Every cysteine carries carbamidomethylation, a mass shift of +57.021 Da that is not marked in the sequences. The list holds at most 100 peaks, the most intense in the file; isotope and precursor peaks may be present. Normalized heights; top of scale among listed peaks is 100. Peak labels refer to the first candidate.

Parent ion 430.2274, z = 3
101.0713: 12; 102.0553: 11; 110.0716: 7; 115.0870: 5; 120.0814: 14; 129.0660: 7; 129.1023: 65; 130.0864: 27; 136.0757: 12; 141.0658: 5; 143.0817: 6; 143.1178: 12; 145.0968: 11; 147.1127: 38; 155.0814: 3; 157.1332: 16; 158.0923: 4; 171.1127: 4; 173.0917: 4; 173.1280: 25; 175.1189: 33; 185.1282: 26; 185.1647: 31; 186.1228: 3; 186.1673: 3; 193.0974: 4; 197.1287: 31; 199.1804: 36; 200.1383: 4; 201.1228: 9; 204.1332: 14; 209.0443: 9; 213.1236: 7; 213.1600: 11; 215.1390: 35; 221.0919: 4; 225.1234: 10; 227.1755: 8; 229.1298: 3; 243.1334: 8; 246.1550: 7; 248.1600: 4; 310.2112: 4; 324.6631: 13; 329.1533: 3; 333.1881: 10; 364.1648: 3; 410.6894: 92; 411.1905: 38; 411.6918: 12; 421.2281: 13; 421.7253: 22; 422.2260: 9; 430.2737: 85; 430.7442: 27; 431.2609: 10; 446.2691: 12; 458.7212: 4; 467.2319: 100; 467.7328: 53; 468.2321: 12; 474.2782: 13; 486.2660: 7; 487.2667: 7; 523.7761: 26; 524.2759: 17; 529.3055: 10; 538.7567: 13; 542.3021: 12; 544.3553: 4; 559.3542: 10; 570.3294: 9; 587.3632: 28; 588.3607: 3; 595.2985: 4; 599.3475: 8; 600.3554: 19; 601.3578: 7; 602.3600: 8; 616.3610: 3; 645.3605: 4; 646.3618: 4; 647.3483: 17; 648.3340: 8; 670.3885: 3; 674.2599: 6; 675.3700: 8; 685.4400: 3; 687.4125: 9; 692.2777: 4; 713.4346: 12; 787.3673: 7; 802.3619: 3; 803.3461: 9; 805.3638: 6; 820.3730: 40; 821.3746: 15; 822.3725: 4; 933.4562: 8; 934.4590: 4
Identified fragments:
- y1+ +K, 147.1127
- y2+ +G, 204.1332
- y3+ +C, 364.1648
- y5++ +RQ, 324.6631
- y7+ +GD, 820.3730
- y7++, 410.6894
- y8+ +I, 933.4562
- y8++, 467.2319
- y9++ +I, 523.7761
- b2+ +EL, 243.1334
- y1-H2O+, 129.1023
- y1-NH3+, 130.0864
- y2-H2O+, 186.1228
- y7-H2O+, 802.3619
- y7-NH3+, 803.3461
- y8-NH3++, 458.7212
- b2-H2O+, 225.1234
- a1+, 102.0553
- a2+, 215.1390
- Imm-Q, 101.0713
- y7++ isotope, 411.1905
- y7++ 2nd isotope, 411.6918
- y8++ isotope, 467.7328
- y8++ 2nd isotope, 468.2321
- y9++ isotope, 524.2759
- y7+ isotope, 821.3746
- y7+ 2nd isotope, 822.3725
- y8+ isotope, 934.4590
Plausible peptides:
#1 ELIIGDRQCGK (0.99)
Modified residues: only the fixed ones
Molecular formula: C53H93N17O18S
Calculated monoisotopic mass: 1287.6605 Da
Error: -0.1 ppm
Share of listed intensity explained: 45%
Precursor neutral mass: 1287.660 Da
Order not shown by the fragments: E1-L2, G5-D6, R7-Q8

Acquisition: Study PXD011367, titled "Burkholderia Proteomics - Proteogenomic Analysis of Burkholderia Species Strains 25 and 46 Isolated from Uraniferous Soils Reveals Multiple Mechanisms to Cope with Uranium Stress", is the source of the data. The material is from Burkholderia sp. H5.7(2011). Sample details: strain: SRS-46; genome: SAMN08567954; material: cells; treatment: uranyl nitrate; dose: 1000 µM uranium; time: 1 day; medium: 4 M medium with 0.04% yeast extract. Proteolysis: trypsin. Instrument of acquisition: Q Exactive.